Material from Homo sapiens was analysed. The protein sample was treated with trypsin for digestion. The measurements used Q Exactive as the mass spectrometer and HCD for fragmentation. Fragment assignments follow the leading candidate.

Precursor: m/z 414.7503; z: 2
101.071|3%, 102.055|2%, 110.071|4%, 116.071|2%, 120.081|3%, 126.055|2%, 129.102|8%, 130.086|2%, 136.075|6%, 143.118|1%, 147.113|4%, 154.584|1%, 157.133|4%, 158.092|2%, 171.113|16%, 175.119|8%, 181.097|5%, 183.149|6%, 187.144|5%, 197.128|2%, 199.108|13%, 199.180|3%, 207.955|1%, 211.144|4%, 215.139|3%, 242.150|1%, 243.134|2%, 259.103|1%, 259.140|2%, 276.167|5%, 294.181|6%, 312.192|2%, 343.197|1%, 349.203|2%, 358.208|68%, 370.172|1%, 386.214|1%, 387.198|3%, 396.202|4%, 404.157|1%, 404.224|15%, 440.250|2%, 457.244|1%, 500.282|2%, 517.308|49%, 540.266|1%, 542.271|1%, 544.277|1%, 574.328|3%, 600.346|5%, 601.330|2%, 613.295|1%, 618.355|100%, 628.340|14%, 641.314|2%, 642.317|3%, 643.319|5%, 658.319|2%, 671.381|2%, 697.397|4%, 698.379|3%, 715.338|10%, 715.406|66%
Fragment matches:
imm Q: 101.071
y1-NH3+: 158.092
internal PT-CO: 171.113
y1+: 175.119
internal PT-H2O: 181.097
a2+: 183.149
internal TL-CO: 187.144
internal TL-H2O: 197.128
internal PT: 199.108
b2+: 211.144
internal TL: 215.139
internal LQ: 242.150
y2-NH3+: 259.140
y2+: 276.167
b3-H2O+: 294.181
b3+: 312.192
internal TLQ: 343.197
y6-H2O++: 349.203
y6++: 358.208
y3-H2O+: 386.214
y3-NH3+: 387.198
y3+: 404.224
internal PTLQ: 440.250
y4-NH3+: 500.282
y4+: 517.308
y5-H2O+: 600.346
y5-NH3+: 601.330
y5+: 618.355
y6-H2O+: 697.397
y6-NH3+: 698.379
y6+: 715.406
Candidate sequences:
1. IPTLQTR (0.99)
Mods: none; Molecular formula: C36H65N11O11; Mass error: -0.5 ppm; Bond coverage: 6 of 6; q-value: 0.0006; Protein: Troponin I, slow skeletal muscle (TNNI1, P19237); Order taken from the database: none